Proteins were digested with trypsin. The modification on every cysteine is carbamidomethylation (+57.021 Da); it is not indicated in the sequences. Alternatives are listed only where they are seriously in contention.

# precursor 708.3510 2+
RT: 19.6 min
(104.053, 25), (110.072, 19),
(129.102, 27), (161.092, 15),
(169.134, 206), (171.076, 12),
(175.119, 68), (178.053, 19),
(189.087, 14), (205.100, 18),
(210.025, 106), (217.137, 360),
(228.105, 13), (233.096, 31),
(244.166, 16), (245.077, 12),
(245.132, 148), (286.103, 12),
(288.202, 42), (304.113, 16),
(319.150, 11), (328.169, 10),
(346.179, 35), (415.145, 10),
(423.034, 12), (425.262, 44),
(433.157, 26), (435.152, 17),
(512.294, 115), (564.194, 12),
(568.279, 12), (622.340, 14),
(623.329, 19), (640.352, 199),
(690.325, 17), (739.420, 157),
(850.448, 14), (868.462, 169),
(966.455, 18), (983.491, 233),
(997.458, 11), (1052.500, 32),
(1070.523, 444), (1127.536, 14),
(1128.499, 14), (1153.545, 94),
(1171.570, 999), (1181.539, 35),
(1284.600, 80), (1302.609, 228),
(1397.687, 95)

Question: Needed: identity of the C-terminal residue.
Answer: R, that is, arginine.

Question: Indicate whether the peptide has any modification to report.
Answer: No, none.

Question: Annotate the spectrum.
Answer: 175.119: y1+ +R, 288.202: y2+ +L, 425.262: y3+ +H, 512.294: y4+ +S, 640.352: y5+ +Q, 739.420: y6+ +V, 868.462: y7+ +E, 983.491: y8+ +D, 1070.523: y9+ +S, 1171.570: y10+ +T, 1302.609: y11+ +M, 245.132: b2+ +IM, 346.179: b3+ +T, 1128.499: b10+, 622.340: y5-H2O+, 623.329: y5-NH3+, 850.448: y7-H2O+, 966.455: y8-NH3+, 1284.600: y11-H2O+, 328.169: b3-H2O+, 217.137: a2+, 161.092: internal TS-CO, 171.076: internal TS-H2O, 189.087: internal TS, 205.100: internal MT-CO, 233.096: internal MT, 245.077: internal DE, 286.103: internal TSD-H2O, 304.113: internal TSD, 433.157: internal TSDE, 435.152: internal MTSD, 104.053: Imm-M, 110.072: Imm-H

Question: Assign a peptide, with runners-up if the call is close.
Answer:
1) IMTSDEVQSHLR - 99%

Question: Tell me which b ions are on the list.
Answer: b2, b3 and b10.